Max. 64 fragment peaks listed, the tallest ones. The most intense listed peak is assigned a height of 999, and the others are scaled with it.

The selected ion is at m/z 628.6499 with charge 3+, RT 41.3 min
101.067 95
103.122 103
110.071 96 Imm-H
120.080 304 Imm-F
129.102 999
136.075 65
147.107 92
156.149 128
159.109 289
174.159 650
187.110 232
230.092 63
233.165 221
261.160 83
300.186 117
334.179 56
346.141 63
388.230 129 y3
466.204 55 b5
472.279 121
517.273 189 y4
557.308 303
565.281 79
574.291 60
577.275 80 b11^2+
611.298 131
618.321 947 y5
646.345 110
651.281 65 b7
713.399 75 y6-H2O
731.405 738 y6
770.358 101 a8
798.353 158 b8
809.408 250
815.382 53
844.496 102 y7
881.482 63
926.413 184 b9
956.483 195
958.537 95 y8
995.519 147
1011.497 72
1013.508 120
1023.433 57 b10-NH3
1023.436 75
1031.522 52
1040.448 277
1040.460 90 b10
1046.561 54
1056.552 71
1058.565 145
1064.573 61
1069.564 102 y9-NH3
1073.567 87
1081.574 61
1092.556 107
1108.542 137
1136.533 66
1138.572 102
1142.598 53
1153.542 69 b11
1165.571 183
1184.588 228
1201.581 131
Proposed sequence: GGDVHQGFQNLLTEVNR (almost certain, 99%)
Formula: C80H126N26O27
Calculated monoisotopic mass: 1882.9286 Da
Error: -0.4 ppm
Backbone bonds with an ion: 9 of 16
Order taken from the database: G1-H5, Q6-G7, V15-R17

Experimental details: Proteins were cut into peptides with trypsin.